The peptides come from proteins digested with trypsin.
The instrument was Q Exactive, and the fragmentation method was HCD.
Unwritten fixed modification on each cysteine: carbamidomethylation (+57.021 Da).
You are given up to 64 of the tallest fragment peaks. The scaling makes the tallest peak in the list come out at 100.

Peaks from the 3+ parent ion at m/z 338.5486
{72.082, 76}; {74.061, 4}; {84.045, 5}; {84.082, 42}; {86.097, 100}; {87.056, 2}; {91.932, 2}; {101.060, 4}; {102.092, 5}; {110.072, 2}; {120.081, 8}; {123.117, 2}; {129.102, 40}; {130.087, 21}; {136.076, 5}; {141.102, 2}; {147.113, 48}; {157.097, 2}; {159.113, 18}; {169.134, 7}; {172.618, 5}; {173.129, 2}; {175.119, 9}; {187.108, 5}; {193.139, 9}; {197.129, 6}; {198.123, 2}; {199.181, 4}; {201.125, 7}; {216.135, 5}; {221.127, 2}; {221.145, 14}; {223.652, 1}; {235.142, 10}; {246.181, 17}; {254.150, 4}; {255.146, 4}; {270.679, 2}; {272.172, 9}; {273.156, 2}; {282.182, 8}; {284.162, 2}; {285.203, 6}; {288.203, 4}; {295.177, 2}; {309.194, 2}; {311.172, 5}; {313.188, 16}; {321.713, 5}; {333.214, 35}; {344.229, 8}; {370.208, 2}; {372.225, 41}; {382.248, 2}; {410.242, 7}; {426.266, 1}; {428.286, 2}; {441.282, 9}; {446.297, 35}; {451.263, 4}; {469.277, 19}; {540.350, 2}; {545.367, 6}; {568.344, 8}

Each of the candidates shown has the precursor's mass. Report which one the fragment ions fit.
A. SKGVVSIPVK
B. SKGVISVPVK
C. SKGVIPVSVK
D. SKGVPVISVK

Candidate D, SKGVPVISVK.

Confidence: very high
Peak identities:
- imm V, 72.082
- y1 2+, 74.061
- imm K-NH3, 84.082
- imm L/I, 86.097
- y1-H2O, 129.102
- y1-NH3, 130.087
- y1, 147.113
- int. GV, 157.097
- int. SV-CO, 159.113
- int. VP-CO, 169.134
- int. IS-CO, 173.129
- int. SV, 187.108
- int. VP, 197.129
- b2-H2O, 198.123
- int. IS, 201.125
- b2, 216.135
- y4 2+, 223.652
- b5 2+, 235.142
- y2, 246.181
- int. GVP, 254.150
- b3-H2O, 255.146
- b3, 273.156
- y6 2+, 321.713
- y3, 333.214
- a4, 344.229
- b4, 372.225
- int. KGVP, 382.248
- y4-H2O, 428.286
- a5, 441.282
- y4, 446.297
- b5-H2O, 451.263
- b5, 469.277
- a6, 540.350
- y5, 545.367
- b6, 568.344